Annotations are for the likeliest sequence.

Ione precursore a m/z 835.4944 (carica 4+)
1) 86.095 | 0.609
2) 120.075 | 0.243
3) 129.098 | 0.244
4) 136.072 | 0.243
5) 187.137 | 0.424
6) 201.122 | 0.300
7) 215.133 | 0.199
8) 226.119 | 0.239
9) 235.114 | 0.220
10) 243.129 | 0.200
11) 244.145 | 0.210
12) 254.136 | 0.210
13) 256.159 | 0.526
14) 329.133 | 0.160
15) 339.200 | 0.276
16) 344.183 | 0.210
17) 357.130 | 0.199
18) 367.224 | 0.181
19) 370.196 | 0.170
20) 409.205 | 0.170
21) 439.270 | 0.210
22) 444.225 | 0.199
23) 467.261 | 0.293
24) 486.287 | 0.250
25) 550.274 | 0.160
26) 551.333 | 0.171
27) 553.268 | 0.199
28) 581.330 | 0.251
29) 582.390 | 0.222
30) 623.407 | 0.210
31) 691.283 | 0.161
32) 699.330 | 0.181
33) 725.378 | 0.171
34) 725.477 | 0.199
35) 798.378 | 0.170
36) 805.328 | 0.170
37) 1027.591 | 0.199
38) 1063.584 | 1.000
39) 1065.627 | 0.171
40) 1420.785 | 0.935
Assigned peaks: {"86.095": "imm. L/I", "339.200": "internal LPQ", "344.183": "internal LET", "467.261": "internal PQLQ", "581.330": "b6-H2O", "725.378": "y6", "1063.584": "y9", "1065.627": "y19^2", "1420.785": "y12"}
Match: AALLETLSLLLAKVGIALKPFLPQLQTTFTK (0.60)
Observed mass: 3337.948 Da

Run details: Sample species: Homo sapiens. Sample conditions: strain: 585A1 induced pluripotent stem cell line; material: cells. Proteolytic enzyme: trypsin. Which instrument? TripleTOF 5600.